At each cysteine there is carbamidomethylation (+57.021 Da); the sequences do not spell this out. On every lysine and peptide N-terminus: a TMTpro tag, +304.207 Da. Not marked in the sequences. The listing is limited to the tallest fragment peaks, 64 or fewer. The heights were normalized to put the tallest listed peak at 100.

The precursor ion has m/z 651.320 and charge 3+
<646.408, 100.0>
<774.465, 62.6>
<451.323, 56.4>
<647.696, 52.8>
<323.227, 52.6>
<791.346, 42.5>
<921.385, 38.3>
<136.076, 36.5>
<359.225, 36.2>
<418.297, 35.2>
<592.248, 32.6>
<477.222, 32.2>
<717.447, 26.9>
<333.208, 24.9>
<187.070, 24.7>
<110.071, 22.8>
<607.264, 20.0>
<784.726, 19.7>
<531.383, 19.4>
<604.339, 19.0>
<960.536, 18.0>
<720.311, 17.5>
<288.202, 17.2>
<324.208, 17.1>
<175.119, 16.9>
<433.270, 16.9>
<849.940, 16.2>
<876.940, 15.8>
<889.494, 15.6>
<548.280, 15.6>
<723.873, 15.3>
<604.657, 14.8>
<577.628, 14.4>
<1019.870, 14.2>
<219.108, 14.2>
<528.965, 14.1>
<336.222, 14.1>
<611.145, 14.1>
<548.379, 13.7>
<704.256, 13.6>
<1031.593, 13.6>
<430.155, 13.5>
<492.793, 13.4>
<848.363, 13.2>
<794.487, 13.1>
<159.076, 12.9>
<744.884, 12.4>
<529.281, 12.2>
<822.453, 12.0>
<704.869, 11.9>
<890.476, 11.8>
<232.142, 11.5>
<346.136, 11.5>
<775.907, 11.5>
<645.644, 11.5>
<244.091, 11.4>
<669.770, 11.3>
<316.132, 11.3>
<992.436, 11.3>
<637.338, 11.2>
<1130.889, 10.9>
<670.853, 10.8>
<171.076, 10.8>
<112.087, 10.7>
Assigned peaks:
ion	m/z
b3	646.408
b5	774.465
y8	921.385
b1	418.297
b4	717.447
b2	531.383
b7	960.536
y1	175.119
y2	232.142
p-NH3+++	645.644
DAG internal	244.091
y9	992.436
imm R-NH3	112.087
Top hit: LLDAGADANAQDNM(ox)GR
Match confidence: 99%
Alternative assignments: none close
Modifications: oxidation on M14
Share of listed intensity explained: 28%
Bonds covered: 9 of 15
Observed mass: 1950.938 Da
Order taken from the database: A6-D7, N9-M14

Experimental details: Sample from Homo sapiens. Proteins were subjected to digestion with trypsin. The measurements used Orbitrap Astral as the mass spectrometer and HCD for fragmentation.